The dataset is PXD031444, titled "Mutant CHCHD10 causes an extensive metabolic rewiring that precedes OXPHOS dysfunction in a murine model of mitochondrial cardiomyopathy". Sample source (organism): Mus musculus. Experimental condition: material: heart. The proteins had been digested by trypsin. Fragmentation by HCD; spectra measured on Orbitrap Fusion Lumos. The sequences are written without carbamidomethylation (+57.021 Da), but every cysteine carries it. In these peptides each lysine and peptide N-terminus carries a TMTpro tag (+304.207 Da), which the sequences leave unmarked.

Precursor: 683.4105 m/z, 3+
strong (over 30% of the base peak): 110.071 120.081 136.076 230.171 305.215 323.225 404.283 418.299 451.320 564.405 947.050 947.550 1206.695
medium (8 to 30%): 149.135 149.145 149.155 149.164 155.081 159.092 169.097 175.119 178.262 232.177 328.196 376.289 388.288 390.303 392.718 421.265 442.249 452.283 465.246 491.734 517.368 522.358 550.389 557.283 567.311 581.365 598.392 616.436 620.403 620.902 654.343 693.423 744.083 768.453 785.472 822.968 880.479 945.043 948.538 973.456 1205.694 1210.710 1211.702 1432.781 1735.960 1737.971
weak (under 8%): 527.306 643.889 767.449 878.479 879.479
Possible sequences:
1) VLVYEALDYAKR, probability 90%
PTMs: only the fixed ones | Chemical formula: C83[13C]14H156N18[15N]4O25 | Monoisotopic mass: 2047.1963 Da | Error: +6.5 ppm | Bond coverage: 5 of 11 | Taxon: Mus musculus | Precursor neutral mass: 2047.210 Da
What each peak is:
mz,ion
136.076,Y immonium
175.119,y1
305.215,whole tag
376.289,a1
404.283,b1
421.265,y4²⁺
517.368,b2
616.436,b3
822.968,y11²⁺
1432.781,y9